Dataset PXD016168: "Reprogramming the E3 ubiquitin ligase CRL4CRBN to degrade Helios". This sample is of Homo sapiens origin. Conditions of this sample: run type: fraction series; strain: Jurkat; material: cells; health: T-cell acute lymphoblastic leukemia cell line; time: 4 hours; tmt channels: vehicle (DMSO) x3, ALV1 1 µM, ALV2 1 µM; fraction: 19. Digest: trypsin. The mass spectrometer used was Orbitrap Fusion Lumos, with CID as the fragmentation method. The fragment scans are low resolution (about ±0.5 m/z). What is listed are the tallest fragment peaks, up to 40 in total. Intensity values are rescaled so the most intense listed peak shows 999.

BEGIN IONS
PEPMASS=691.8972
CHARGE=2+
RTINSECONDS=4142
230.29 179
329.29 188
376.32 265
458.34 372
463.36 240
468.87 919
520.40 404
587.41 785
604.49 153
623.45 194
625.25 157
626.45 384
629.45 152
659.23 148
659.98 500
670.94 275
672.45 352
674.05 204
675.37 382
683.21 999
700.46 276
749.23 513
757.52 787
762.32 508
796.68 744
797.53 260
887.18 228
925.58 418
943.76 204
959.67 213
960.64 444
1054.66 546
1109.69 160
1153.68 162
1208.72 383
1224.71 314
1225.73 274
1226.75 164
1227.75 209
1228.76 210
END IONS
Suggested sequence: [+229.1629]-VEELGPPSAVR
Confidence: 99%
Elemental formula: C58[13C]4H104N15[15N]O19; Calculated mass: 1381.7768 Da; Precursor mass error: +2.2 ppm; Share of listed intensity explained: 48%
Peak annotations:
y6 626.45
y8 796.68
y9 925.58
y9^2 463.36
y10 1054.66
b1 329.29
b2 458.34
b3 587.41
b4 700.46
b5 757.52
b9 1109.69
b10 1208.72
a4 672.45
prec-H2O^2 683.21
y8 isotope 797.53